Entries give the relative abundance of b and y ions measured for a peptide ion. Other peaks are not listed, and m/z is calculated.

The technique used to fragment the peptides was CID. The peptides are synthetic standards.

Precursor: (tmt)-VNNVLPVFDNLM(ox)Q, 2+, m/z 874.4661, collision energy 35
294.112:4% y(2)
407.196:1% y(3)
521.239:1% y(4)
557.324:2% b(3)
636.266:5% y(5)
656.393:20% b(4)
769.477:100% b(5)
783.334:15% y(6)
965.598:22% b(7)
979.455:81% y(8)
1092.539:17% y(9)
1112.667:13% b(8)
1227.693:4% b(9)
1341.736:2% b(10)
1419.694:1% y(12)
1454.820:9% b(11)
1601.856:1% b(12)

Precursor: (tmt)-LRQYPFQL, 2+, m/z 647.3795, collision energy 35
260.160:5% y(2)
343.254:4% b(1)
395.742:11% b(4)^2
407.229:1% y(3)
444.269:21% b(5)^2
499.355:8% b(2)
504.282:41% y(4)
517.803:27% b(6)^2
581.832:100% b(7)^2
627.414:7% b(3)
667.345:4% y(5)
790.477:33% b(4)
887.530:1% b(5)
951.505:7% y(7)
1034.599:24% b(6)
1162.657:3% b(7)

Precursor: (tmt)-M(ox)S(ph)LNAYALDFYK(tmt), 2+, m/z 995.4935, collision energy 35
376.276:6% y(1)
377.206:1% b(1)
539.339:2% y(2)
686.407:17% y(3)
771.331:1% b(4)
801.434:5% y(4)
842.368:5% b(5)
914.518:100% y(5)
985.556:4% y(6)
1005.431:2% b(6)
1076.469:2% b(7)
1148.619:4% y(7)
1189.553:2% b(8)
1219.656:3% y(8)
1304.579:6% b(9)
1333.699:4% y(9)
1446.783:4% y(10)
1614.711:2% b(11)

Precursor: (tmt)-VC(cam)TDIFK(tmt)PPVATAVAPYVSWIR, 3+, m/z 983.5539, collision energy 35
329.239:4% b(1)
474.282:2% y(3)
489.269:5% b(2)
561.314:4% y(4)
590.317:4% b(3)
660.383:3% y(5)
661.881:100% b(7)^2
667.367:1% y(12)^2
705.344:38% b(4)
710.407:10% b(8)^2
758.934:2% b(9)^2
765.427:1% y(14)^2
808.468:30% b(10)^2
813.954:37% y(15)^2
818.428:10% b(5)
823.446:2% y(6)
843.986:21% b(11)^2
894.510:12% b(12)^2
920.499:29% y(7)
930.029:5% b(13)^2
965.496:26% b(6)
991.536:14% y(8)
992.583:10% y(16)^2
1015.081:18% b(15)^2
1063.608:1% b(16)^2
1066.117:6% y(17)^2
1090.604:14% y(9)
1122.659:44% y(18)^2
1145.140:4% b(17)^2
1161.641:12% y(10)
1180.172:6% y(19)^2
1194.674:6% b(18)^2
1230.696:5% y(20)^2
1238.190:2% b(19)^2
1262.689:20% y(11)
1310.712:13% y(21)^2
1322.754:30% b(7)
1331.229:2% b(20)^2
1333.726:31% y(12)
1387.771:7% b(21)^2
1432.795:3% y(13)
1529.848:9% y(14)
1626.900:49% y(15)

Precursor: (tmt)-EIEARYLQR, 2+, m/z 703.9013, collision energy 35
303.178:3% y(2)
359.213:32% b(1)
403.735:19% y(6)^2
416.262:6% y(3)
472.297:13% b(2)
524.799:100% y(8)^2
552.816:3% b(7)^2
579.325:23% y(4)
601.339:94% b(3)
616.845:45% b(8)^2
672.377:52% b(4)
735.426:3% y(5)
806.463:58% y(6)
828.478:13% b(5)
935.506:6% y(7)
1048.590:19% y(8)
1104.625:6% b(7)
1232.684:55% b(8)

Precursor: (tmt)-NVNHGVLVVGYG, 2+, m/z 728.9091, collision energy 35
239.103:2% y(2)
344.213:2% b(1)
395.193:7% y(4)
425.740:29% b(6)^2
443.282:5% b(2)
482.282:71% b(7)^2
494.261:2% y(5)
507.772:2% y(10)^2
531.817:100% b(8)^2
557.324:48% b(3)
581.351:40% b(9)^2
607.345:5% y(6)
609.861:79% b(10)^2
691.393:50% b(11)^2
694.383:13% b(4)
706.413:24% y(7)
751.405:2% b(5)
850.473:11% b(6)
900.494:1% y(9)
963.557:8% b(7)
1014.537:2% y(10)
1062.626:14% b(8)
1113.605:2% y(11)
1161.694:1% b(9)
1218.716:1% b(10)

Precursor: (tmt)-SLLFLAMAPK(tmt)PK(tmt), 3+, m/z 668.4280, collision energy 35
317.202:6% b(1)
376.276:11% y(1)
415.797:3% y(3)^2
430.286:7% b(2)
464.323:100% y(4)^2
473.328:36% y(2)
499.842:38% y(5)^2
543.370:14% b(3)
565.362:14% y(6)^2
600.881:23% y(7)^2
657.423:17% y(8)^2
690.439:25% b(4)
730.957:16% y(9)^2
765.978:24% b(10)^2
787.499:9% y(10)^2
803.523:22% b(5)
814.504:6% b(11)^2
830.586:3% y(3)
844.041:5% y(11)^2
874.560:33% b(6)
927.639:42% y(4)
998.676:8% y(5)
1005.600:15% b(7)
1076.638:25% b(8)
1129.717:3% y(6)
1200.754:2% y(7)

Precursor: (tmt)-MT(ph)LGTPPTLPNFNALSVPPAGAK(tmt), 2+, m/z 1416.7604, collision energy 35
504.334:4% y(3)
542.225:3% b(2)
575.371:4% y(4)
655.309:2% b(3)
672.424:6% y(5)
712.330:3% b(4)
769.477:100% y(6)
813.378:3% b(5)
868.545:6% y(7)
910.431:1% b(6)
955.577:9% y(8)
1007.483:2% b(7)
1010.575:9% y(18)^2
1061.099:3% y(19)^2
1068.661:6% y(9)
1089.610:3% y(20)^2
1139.699:5% y(10)
1146.152:5% y(21)^2
1221.615:4% b(9)
1236.659:2% y(22)^2
1253.741:5% y(11)
1318.668:13% b(10)
1400.810:5% y(12)
1432.711:2% b(11)
1514.853:1% y(13)
1611.906:23% y(14)
1693.822:1% b(13)
1724.990:6% y(15)
1764.859:1% b(14)
1826.037:3% y(16)
1877.943:4% b(15)
1923.090:2% y(17)
1964.975:1% b(16)

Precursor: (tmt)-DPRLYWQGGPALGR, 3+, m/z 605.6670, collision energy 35
345.224:21% y(3)
627.357:1% y(7)
735.888:100% b(11)^2
820.941:1% b(13)^2